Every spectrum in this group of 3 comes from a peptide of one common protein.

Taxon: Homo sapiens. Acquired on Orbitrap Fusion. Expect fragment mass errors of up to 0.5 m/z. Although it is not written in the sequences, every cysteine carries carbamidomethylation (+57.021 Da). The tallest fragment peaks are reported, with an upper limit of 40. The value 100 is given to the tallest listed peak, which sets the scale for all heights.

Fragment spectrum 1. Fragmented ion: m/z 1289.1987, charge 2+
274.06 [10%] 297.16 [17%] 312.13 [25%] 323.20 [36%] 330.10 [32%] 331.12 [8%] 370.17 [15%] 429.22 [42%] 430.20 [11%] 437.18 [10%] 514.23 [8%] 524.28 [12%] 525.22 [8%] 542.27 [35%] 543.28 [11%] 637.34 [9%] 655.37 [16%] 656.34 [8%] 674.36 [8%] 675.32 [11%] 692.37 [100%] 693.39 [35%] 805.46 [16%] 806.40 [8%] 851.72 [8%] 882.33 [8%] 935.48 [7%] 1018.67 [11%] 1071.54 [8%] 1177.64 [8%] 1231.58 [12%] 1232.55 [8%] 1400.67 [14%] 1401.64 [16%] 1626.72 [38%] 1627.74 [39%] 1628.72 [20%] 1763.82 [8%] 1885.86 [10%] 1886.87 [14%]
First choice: DTIVLLCK(+8)PEPELNAAIPSANPAK(+8) 99%
Assigned peaks:
274.06 [10%](none) 297.16 [17%](none) 312.13 [25%](b3-H2O) 323.20 [36%](y3) 330.10 [32%](b3) 331.12 [8%](none) 370.17 [15%](none) 429.22 [42%](b4) 430.20 [11%](b4+i) 437.18 [10%](y4) 514.23 [8%](a5) 524.28 [12%](b5-H2O) 525.22 [8%](none) 542.27 [35%](b5) 543.28 [11%](b5+i) 637.34 [9%](b6-H2O) 655.37 [16%](b6) 656.34 [8%](b6+i) 674.36 [8%](y7-H2O) 675.32 [11%](y7-NH3) 692.37 [100%](y7) 693.39 [35%](y7+i) 805.46 [16%](y8) 806.40 [8%](y8+i) 851.72 [8%](b15²⁺) 882.33 [8%](y17²⁺) 935.48 [7%](none) 1018.67 [11%](y19²⁺) 1071.54 [8%](b20²⁺) 1177.64 [8%](b10) 1231.58 [12%](y23²⁺) 1232.55 [8%](none) 1400.67 [14%](y14) 1401.64 [16%](none) 1626.72 [38%](y16) 1627.74 [39%](y16+i) 1628.72 [20%](none) 1763.82 [8%](none) 1885.86 [10%](b17) 1886.87 [14%](b17+i)

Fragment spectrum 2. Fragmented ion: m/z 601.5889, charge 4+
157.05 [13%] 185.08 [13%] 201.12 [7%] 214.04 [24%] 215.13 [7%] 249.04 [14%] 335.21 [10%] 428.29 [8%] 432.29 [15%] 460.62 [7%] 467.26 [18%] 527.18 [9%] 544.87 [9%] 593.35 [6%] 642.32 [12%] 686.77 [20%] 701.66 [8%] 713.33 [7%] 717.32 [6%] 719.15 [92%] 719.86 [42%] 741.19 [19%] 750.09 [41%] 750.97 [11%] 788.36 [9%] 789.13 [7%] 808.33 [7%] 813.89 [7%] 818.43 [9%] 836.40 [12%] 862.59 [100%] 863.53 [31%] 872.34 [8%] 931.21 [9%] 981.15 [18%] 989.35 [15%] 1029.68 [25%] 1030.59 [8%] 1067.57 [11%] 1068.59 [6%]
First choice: TM(ox)PPTK(+8)PQPPAR(+10)PPPPVLPANR(+10) 99%
Assigned peaks:
157.05 [13%](none) 185.08 [13%](y1) 201.12 [7%](none) 214.04 [24%](none) 215.13 [7%](none) 249.04 [14%](b2) 335.21 [10%](none) 428.29 [8%](none) 432.29 [15%](none) 460.62 [7%](none) 467.26 [18%](y4) 527.18 [9%](none) 544.87 [9%](none) 593.35 [6%](none) 642.32 [12%](none) 686.77 [20%](y19³⁺) 701.66 [8%](y13²⁺) 713.33 [7%](none) 717.32 [6%](b13²⁺) 719.15 [92%](y20³⁺) 719.86 [42%](none) 741.19 [19%](none) 750.09 [41%](y14²⁺) 750.97 [11%](none) 788.36 [9%](none) 789.13 [7%](none) 808.33 [7%](none) 813.89 [7%](y15²⁺) 818.43 [9%](none) 836.40 [12%](none) 862.59 [100%](y16²⁺) 863.53 [31%](none) 872.34 [8%](none) 931.21 [9%](none) 981.15 [18%](y18²⁺) 989.35 [15%](none) 1029.68 [25%](y19²⁺) 1030.59 [8%](none) 1067.57 [11%](y10) 1068.59 [6%](y10+i)

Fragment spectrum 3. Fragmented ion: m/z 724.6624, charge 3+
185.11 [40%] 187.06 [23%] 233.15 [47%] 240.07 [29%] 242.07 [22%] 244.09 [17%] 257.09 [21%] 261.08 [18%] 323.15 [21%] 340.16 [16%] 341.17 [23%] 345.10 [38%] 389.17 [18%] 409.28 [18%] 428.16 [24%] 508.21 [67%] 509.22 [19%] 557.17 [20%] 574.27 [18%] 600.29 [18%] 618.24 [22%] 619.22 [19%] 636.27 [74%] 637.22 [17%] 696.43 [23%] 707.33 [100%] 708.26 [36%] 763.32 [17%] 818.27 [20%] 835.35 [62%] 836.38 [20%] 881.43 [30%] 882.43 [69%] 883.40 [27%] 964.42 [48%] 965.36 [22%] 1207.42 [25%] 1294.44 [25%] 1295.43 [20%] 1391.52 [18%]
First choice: FIQQTYPSGGEEQAQYCR(+10) 99%
Assigned peaks:
185.11 [40%](y1) 187.06 [23%](none) 233.15 [47%](a2) 240.07 [29%](none) 242.07 [22%](none) 244.09 [17%](b2-NH3) 257.09 [21%](none) 261.08 [18%](b2) 323.15 [21%](none) 340.16 [16%](none) 341.17 [23%](none) 345.10 [38%](y2) 389.17 [18%](b3) 409.28 [18%](none) 428.16 [24%](none) 508.21 [67%](y3) 509.22 [19%](y3+i) 557.17 [20%](none) 574.27 [18%](none) 600.29 [18%](b5-H2O) 618.24 [22%](b5 or y4-H2O) 619.22 [19%](none) 636.27 [74%](y4) 637.22 [17%](y4+i) 696.43 [23%](y12²⁺) 707.33 [100%](y5) 708.26 [36%](y5+i) 763.32 [17%](b6-H2O) 818.27 [20%](y6-NH3) 835.35 [62%](y6) 836.38 [20%](y6+i) 881.43 [30%](none) 882.43 [69%](none) 883.40 [27%](none) 964.42 [48%](y7) 965.36 [22%](none) 1207.42 [25%](y10) 1294.44 [25%](y11) 1295.43 [20%](y11+i) 1391.52 [18%](y12)

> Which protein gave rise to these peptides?
Programmed cell death 6-interacting protein (PDCD6IP, Q8WUM4).

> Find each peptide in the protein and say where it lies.
FIQQTYPSGGEEQAQYCR (24-41), DTIVLLCKPEPELNAAIPSANPAK (518-541), TMPPTKPQPPARPPPPVLPANR (746-767).

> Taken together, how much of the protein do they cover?
64 of 868 residues covered (7%).